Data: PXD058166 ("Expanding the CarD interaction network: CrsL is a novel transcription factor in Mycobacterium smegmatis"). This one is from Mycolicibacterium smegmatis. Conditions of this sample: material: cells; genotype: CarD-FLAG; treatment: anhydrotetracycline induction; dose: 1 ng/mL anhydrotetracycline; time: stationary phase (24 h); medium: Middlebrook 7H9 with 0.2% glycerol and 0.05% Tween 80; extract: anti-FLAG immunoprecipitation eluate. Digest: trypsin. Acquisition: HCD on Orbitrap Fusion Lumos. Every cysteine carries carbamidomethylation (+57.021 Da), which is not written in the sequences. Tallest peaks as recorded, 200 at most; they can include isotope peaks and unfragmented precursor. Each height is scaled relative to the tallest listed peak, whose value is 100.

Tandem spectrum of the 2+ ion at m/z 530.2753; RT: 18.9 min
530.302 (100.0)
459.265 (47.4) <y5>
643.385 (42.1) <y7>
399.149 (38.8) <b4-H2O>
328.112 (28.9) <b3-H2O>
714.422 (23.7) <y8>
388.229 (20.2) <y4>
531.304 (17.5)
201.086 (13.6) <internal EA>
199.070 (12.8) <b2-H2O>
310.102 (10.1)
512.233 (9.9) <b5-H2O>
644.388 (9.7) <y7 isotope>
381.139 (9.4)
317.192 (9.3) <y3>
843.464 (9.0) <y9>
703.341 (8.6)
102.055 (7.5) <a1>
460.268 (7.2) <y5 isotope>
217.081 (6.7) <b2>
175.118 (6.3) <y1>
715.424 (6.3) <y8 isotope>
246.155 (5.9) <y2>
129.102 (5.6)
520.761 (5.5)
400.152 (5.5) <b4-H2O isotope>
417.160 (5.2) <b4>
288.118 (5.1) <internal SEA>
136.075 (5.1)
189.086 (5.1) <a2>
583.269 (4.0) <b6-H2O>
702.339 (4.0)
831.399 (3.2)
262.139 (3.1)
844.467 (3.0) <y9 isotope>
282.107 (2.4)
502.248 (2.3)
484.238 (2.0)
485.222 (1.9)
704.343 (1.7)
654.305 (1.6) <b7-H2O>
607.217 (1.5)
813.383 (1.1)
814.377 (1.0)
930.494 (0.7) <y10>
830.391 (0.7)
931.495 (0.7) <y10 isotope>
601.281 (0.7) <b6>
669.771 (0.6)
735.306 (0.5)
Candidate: ESEALAAAAAR [99%]
Error: +0.4 ppm | Explained intensity: 64% | Backbone bonds with an ion: 9 of 10 | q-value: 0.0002 | Neutral mass: 1058.536 Da | Residues the ladder does not order: L5-A6